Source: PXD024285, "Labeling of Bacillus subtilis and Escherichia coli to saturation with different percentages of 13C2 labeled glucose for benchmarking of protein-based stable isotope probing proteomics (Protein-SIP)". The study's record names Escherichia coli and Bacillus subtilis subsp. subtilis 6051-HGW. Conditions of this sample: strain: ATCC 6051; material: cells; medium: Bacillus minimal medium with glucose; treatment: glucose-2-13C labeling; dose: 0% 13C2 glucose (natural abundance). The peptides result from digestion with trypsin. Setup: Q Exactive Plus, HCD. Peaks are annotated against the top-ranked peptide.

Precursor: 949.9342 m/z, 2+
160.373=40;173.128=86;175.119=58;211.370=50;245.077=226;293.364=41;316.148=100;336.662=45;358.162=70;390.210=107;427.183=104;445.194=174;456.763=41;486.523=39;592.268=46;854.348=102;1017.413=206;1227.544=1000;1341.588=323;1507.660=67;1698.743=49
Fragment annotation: 175.119 -> y1 | 390.210 -> y4 | 592.268 -> y6 | 854.348 -> y8 | 1017.413 -> y9 | 1227.544 -> y11 | 1341.588 -> y12 | 1698.743 -> y15 | 316.148 -> b3 | 445.194 -> b4 | 427.183 -> b4-H2O | 173.128 -> a2 | 245.077 -> int DE | 358.162 -> int LDE
Shortlist: {"SLDELNPIYMMSDSGAR": "99%"}
Chemical formula: C79H127N21O29S2; Mass error: -0.6 ppm; Backbone bonds with an ion: 10 of 16; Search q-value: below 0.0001; From protein: DNA-directed RNA polymerase subunit beta' (rpoC, P37871); Position in protein: 719-735; Order taken from the database: S1-L2, P7-I8, S12-D13, S14-A16